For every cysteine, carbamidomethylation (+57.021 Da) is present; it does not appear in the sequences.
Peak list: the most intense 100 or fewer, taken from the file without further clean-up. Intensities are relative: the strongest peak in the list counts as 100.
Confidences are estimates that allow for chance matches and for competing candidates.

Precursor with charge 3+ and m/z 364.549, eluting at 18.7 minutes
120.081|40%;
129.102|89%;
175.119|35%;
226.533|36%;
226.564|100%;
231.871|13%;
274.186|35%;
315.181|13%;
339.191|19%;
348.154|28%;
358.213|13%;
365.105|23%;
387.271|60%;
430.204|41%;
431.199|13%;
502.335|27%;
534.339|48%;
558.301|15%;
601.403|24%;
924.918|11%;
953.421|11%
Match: RASDKFIVR
Confidence in the match: 99%
Other possibilities: none found
Chemical formula: C48H82N16O13
Intensity explained: 39%
Cleavages seen: 5 of 8
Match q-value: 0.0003
Neutral mass: 1090.625 Da
Fragment matches: 120.081 Imm-F, 175.119 y1, 274.186 y2, 387.271 y3, 430.204 b4, 534.339 y4, 558.301 b5

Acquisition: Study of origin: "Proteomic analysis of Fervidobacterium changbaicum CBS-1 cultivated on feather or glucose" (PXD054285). The sample was obtained from Fervidobacterium changbaicum. The sample: strain: CBS-1; genome: CP026721. The protein sample was treated with trypsin for digestion. MS instrument: Orbitrap Exploris 480.